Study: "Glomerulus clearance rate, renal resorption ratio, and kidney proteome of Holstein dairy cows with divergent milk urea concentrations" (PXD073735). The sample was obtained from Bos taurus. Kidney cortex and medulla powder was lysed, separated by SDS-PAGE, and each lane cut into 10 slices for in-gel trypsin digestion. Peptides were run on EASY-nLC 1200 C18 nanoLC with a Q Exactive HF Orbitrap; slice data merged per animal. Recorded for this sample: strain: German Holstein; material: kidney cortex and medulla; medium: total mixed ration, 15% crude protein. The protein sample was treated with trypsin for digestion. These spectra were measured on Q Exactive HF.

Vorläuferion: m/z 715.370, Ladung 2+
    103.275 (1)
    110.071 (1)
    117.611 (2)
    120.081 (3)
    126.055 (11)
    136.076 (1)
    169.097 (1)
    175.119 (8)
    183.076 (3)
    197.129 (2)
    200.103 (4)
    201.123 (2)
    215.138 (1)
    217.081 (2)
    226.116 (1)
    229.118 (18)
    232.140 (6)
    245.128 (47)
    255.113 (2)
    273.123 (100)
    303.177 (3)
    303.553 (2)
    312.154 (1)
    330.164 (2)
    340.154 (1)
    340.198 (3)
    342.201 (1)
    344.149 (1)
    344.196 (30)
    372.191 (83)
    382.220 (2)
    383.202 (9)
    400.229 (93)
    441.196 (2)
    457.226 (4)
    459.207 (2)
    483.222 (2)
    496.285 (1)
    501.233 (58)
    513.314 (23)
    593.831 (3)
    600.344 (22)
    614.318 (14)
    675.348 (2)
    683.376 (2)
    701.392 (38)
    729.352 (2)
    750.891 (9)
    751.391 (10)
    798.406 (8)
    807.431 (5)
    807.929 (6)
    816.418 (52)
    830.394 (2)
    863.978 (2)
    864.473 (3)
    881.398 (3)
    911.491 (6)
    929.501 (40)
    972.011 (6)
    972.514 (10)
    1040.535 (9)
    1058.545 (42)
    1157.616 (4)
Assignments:
175.119 y1
232.140 y2
303.177 y3
400.229 y4
513.314 y5
600.344 y6
701.392 y7
816.418 y8
929.501 y9
1058.545 y10
1157.616 y11
126.055 b1
273.123 b2
372.191 b3
501.233 b4
614.318 b5
830.394 b7
382.220 y4-H2O
383.202 y4-NH3
496.285 y5-NH3
683.376 y7-H2O
798.406 y8-H2O
911.491 y9-H2O
1040.535 y10-H2O
255.113 b2-H2O
483.222 b4-H2O
245.128 a2
344.196 a3
169.097 internal PA
201.123 internal SL
217.081 internal DT
226.116 internal PAG
229.118 internal VE
312.154 internal LDT-H2O
330.164 internal LDT
342.201 internal VEL
457.226 internal VELD
459.207 internal ELDT
120.081 F immonium
Suggested sequence: (fo)-PFVELDTSLPAGR
Confidence: 0.90
Modified residues: formylation on the N-terminus | Elemental formula: C64H100N16O21 | Monoisotopic mass: 1428.7249 Da | Backbone bonds with an ion: 12 of 12 | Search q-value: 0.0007 | Measured neutral mass: 1428.725 Da